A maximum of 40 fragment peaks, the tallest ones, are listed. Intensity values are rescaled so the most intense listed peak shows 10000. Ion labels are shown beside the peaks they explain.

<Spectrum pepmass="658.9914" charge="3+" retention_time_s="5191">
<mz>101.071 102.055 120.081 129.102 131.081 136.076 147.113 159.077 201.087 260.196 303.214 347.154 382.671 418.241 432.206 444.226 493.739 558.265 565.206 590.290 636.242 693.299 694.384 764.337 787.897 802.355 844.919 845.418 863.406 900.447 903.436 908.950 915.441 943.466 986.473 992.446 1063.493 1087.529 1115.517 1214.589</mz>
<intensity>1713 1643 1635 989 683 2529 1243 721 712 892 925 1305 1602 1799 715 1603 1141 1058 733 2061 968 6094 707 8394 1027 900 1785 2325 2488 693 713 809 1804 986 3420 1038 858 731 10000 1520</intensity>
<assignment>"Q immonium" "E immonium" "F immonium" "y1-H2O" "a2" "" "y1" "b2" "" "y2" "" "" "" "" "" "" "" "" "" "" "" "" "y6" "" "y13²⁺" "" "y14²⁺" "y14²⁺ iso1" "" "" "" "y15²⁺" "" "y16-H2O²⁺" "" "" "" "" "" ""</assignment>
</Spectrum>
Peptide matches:
1) ASQNSFRVEFDTFGELK [0.90]
Mods: none | Calculated monoisotopic mass: 1973.9483 Da | Error: +2.1 ppm | Protein match: Fumarate hydratase, mitochondrial (Fh, P97807) | Neutral mass: 1973.952 Da | Specificity: one end was not made by the enzyme | Residues the ladder does not order: A1-S2, S5-D11, T12-E15

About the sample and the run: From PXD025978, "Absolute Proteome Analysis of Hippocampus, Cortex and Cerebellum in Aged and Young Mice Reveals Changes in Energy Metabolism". The sample derives from Mus musculus. Experimental condition: strain: C57BL/10J; extract: SDS lysate, MED FASP LysC and trypsin digest. Enzymatic digestion was performed using trypsin. Fragment spectra were generated by HCD and measured on Q Exactive HF.